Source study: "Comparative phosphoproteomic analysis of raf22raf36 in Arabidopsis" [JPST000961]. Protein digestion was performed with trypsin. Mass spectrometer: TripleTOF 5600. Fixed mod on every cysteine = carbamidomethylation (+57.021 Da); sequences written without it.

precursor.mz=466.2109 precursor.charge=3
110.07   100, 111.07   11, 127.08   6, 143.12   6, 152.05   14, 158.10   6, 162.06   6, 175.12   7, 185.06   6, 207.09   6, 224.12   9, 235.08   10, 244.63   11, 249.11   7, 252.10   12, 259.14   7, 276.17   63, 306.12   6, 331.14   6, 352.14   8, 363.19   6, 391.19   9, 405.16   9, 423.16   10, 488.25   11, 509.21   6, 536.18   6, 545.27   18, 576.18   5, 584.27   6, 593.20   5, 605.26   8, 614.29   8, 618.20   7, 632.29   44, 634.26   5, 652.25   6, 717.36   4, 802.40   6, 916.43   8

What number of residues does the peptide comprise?
It has 14 residues.

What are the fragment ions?
y1 (175.12); y2 (276.17); y3 (391.19); y4 (488.25); y4(2+) (244.63); y5 (545.27); y6 (632.29); y8 (802.40); y9 (916.43); y12(2+) (584.27); b7 (652.25); y2-NH3 (259.14); y6-H2O (614.29); immonium H (110.07)

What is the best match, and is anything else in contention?
NDGGHNGISGPDTR (prob. 99%)

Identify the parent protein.
RRM domain-containing protein (AN1_LOCUS1429, A0A654EBF5), residues 96 to 109 (shared; other genes: 1).